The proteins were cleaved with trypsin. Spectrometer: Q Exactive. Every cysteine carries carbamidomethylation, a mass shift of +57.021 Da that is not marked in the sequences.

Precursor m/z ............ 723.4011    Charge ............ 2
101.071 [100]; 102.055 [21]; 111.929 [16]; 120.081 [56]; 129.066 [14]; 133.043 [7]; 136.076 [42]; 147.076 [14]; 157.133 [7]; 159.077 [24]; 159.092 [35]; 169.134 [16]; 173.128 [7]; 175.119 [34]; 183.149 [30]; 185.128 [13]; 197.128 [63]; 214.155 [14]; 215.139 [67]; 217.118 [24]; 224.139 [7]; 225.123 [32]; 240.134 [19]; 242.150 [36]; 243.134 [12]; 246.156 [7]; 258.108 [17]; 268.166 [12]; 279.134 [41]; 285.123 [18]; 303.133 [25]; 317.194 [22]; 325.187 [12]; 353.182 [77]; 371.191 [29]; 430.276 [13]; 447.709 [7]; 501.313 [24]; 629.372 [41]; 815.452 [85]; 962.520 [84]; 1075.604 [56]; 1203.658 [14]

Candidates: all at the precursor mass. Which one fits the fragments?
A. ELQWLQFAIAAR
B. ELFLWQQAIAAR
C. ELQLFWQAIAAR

C

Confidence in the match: near certain
Peaks accounted for:
- immonium Q, 101.071
- a_1, 102.055
- immonium F, 120.081
- internal AI-CO, 157.133
- immonium W, 159.092
- y_1, 175.119
- internal AI, 185.128
- internal LQ-CO, 214.155
- a_2, 215.139
- b_2-H2O, 225.123
- internal LQ, 242.150
- b_2, 243.134
- y_2, 246.156
- y_3, 317.194
- b_3-H2O, 353.182
- b_3, 371.191
- y_4, 430.276
- y_5, 501.313
- y_6, 629.372
- y_7, 815.452
- y_8, 962.520
- y_9, 1075.604
- y_10, 1203.658